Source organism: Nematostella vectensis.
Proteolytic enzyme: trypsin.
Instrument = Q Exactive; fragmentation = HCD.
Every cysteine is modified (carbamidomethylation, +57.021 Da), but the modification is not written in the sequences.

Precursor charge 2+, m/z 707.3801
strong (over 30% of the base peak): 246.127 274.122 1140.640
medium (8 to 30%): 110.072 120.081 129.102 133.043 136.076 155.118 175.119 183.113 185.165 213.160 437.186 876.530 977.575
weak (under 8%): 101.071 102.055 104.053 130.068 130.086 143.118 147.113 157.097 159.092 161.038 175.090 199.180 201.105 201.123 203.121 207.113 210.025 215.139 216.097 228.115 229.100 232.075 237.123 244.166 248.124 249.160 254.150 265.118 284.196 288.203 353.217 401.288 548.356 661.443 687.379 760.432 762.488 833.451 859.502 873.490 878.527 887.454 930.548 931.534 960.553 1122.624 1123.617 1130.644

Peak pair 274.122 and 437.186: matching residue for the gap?
The gap amounts to 163.064; the matching residue is tyrosine (Y) at residue mass 163.063.

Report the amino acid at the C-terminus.
That is arginine (R).

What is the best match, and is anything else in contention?
CLYTNTLFLLR
Reliability: 99%
Other contenders: none found

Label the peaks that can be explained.
120.081  immonium F
133.043  a1+
136.076  immonium Y
175.119  y1+
215.139  int. TL
216.097  int. TN
237.123  int. YT-CO
246.127  a2+
265.118  int. YT
274.122  b2+
288.203  y2+
401.288  y3+
437.186  b3+
548.356  y4+
661.443  y5+
762.488  y6+
859.502  y7-NH3+
876.530  y7+
960.553  y8-NH3+
977.575  y8+
1122.624  y9-H2O+
1123.617  y9-NH3+
1140.640  y9+

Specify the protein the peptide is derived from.
Serine/threonine-protein phosphatase (NEMVEDRAFT_v1g245588, A7SJ38), residues 116 to 126; the same sequence is also encoded elsewhere (other genes: 1).

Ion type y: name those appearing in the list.
y1, y2, y3, y4, y5, y6, y7, y8 and y9.

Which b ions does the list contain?
b2 and b3.